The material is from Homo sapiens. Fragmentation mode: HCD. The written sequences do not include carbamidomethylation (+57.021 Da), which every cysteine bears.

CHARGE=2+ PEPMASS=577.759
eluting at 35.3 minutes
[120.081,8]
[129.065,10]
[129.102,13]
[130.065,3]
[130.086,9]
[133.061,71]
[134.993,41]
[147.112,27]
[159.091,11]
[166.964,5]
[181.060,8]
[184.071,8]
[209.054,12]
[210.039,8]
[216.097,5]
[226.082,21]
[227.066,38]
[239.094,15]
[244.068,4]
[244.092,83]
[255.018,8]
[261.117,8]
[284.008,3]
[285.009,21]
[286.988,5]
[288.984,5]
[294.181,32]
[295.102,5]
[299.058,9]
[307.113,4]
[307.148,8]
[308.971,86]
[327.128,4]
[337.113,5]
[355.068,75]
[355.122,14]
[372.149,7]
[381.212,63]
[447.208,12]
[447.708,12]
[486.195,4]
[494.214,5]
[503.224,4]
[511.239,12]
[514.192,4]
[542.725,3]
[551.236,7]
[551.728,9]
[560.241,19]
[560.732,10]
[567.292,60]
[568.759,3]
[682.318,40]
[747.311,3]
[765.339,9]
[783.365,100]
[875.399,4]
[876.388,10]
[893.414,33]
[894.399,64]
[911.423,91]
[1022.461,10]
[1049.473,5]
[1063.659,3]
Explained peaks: {"Imm-F": 120.081, "y1-18": 129.102, "y1-17": 130.086, "y1": 147.112, "Imm-W": 159.091, "a2": 216.097, "b2-18": 226.082, "b2-17": 227.066, "b2": 244.092, "y2": 294.181, "b3-17": 355.122, "b3": 372.149, "y3": 381.212, "y7-18^2+": 447.208, "y7-18^2+ 13C": 447.708, "y8-18^2+": 511.239, "y4": 567.292, "y5": 682.318, "y6": 783.365, "y7-18": 893.414, "y7-17": 894.399, "y7": 911.423, "y8-17": 1022.461}
Plausible peptides: {"N[Deamidated]QQTDWSFK": "85%", "NQ[Deamidated]QTDWSFK": "15%"}
Mods: deamidation on N1 | Formula: C51H71N13O18 | Monoisotopic mass: 1153.5040 Da | Bonds covered: 7 of 8 | Taxon: Homo sapiens | Residues whose order the peaks leave open: N1-Q2